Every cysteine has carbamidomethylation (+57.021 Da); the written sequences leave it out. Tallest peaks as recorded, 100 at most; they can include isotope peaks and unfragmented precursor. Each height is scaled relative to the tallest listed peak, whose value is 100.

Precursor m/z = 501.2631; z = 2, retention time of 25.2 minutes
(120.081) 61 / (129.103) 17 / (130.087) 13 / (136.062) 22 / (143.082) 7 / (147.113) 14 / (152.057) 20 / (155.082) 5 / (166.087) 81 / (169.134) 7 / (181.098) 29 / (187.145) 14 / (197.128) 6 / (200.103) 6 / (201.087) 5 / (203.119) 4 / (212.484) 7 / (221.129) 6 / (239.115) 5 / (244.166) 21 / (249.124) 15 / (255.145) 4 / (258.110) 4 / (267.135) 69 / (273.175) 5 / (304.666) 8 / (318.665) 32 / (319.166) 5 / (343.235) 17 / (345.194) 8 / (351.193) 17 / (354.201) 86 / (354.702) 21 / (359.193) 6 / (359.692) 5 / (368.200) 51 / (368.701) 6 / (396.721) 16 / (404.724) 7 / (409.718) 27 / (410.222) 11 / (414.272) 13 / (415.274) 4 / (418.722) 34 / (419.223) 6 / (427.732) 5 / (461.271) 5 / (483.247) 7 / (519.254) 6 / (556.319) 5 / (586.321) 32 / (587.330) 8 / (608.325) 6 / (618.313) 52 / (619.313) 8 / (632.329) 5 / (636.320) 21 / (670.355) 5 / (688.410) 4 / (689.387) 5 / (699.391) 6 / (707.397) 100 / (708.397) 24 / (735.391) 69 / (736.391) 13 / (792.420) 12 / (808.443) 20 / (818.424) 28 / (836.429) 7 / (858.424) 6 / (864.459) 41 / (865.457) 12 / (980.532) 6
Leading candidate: HGRPTSVTF
Conf.: secure
Molecular formula: C44H68N14O13; Explained intensity: 61%; Cleavages seen: 5 of 8; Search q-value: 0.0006; Protein's organism: Brucella abortus; Precursor neutral mass: 1000.512 Da; Order not shown by the fragments: G2-R3, P4-S6
Marked peaks:
  120.081 imm(F)
  166.087 y1
  249.124 y2-H2O
  267.135 y2
  318.665 b6++
  319.166 b6++ M+1
  351.193 b3
  359.193 b7-H2O++
  359.692 b7-H2O++ M+1
  368.200 b7++
  368.701 b7++ M+1
  409.718 b8-H2O++
  410.222 b8-H2O++ M+1
  418.722 b8++
  419.223 b8++ M+1
  608.325 a6
  618.313 b6-H2O
  619.313 b6-H2O M+1
  636.320 b6
  707.397 a7
  708.397 a7 M+1
  735.391 b7
  736.391 b7 M+1
  808.443 a8
  818.424 b8-H2O
  836.429 b8
  864.459 y8
  865.457 y8 M+1

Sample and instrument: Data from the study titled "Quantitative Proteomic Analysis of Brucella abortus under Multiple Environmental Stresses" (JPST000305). Sample species: Brucella abortus. The peptides result from digestion with trypsin. The data come from Q Exactive.